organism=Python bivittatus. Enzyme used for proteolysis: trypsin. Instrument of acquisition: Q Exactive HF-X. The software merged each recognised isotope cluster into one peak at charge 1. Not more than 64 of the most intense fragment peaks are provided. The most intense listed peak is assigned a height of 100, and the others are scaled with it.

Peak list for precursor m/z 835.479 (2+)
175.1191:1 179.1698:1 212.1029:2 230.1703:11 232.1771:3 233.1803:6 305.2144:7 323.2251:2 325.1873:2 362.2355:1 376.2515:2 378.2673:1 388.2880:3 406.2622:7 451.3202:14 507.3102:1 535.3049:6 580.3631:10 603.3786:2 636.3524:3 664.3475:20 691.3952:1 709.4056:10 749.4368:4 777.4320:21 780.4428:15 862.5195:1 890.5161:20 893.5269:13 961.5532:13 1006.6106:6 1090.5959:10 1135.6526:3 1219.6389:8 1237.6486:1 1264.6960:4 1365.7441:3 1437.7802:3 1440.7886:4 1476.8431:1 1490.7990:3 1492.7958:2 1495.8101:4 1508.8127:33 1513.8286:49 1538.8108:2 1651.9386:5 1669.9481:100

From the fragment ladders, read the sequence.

For the precursor at m/z 835.479 in charge state 2+, the neutral mass is 1668.943 Da.

y series, read from the C-terminus, beginning at water plus a proton (19.018):
y1 451.3202: +432.3024 = K(+304.21)
y2 580.3631: +129.0429 = E
y3 709.4056: +129.0425 = E
y4 780.4428: +71.0372 = A
y5 893.5269: +113.0841 = L/I
y6 1006.6106: +113.0837 = L/I
y7 1135.6526: +129.0420 = E
y8 1264.6960: +129.0434 = E
The last y ion falls 405.25 short of MH+, which corresponds to T with the terminal +304.21

Start at 1.007 (a proton) and follow the b series from the N-terminus:
b1 406.2622: +405.2549 = T with the terminal +304.21
b2 535.3049: +129.0427 = E
b3 664.3475: +129.0426 = E
b4 777.4320: +113.0845 = L/I
b5 890.5161: +113.0841 = L/I
b6 961.5532: +71.0371 = A
b7 1090.5959: +129.0427 = E
b8 1219.6389: +129.0430 = E
Whole peptide (MH+, less water) minus the last b ion: 432.30 = K(+304.21)

Sequence matched: (tmtpro)-TEEILAEEK(tmtpro) (theoretical mass 1668.943 Da). Telling L from I takes more than these masses.

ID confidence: confident
Identified fragments: 305.21 (intact tag), 378.27 (a1), 406.26 (b1), 451.32 (y1), 507.31 (a2), 535.30 (b2), 580.36 (y2), 636.35 (a3), 664.35 (b3), 691.40 (y3-H2O), 709.41 (y3), 749.44 (a4), 777.43 (b4), 780.44 (y4), 862.52 (a5), 890.52 (b5), 893.53 (y5), 961.55 (b6), 1006.61 (y6), 1090.60 (b7), 1135.65 (y7), 1219.64 (b8), 1264.70 (y8), 1669.95 (p)